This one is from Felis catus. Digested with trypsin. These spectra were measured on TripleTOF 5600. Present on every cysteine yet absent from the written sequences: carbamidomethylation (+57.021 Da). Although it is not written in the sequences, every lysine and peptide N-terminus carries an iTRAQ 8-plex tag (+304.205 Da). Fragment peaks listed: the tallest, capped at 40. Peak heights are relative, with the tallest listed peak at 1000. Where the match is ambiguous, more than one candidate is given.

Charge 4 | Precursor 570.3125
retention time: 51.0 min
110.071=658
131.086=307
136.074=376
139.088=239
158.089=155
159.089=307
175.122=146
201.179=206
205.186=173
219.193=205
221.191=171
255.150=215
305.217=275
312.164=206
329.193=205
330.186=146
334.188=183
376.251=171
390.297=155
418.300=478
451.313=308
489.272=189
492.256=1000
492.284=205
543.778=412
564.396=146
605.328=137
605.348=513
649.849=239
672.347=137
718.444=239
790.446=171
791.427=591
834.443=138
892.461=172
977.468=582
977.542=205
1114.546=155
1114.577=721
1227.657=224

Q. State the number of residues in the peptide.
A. Residues: 18.

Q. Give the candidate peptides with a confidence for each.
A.
1. LSGGGDWHIAYVLLYGPR, firm

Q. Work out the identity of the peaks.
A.
ion	m/z
imm(H)	110.071
imm(Y)	136.074
y1	175.122
y2-NH3	255.150
intact tag	305.217
y3-NH3	312.164
y3	329.193
a1	390.297
b1	418.300
y4	492.256
b9-H2O 2+	605.328
y5	605.348
b10 2+	649.849
y6	718.444
b6	791.427
b8	1114.546
b9	1227.657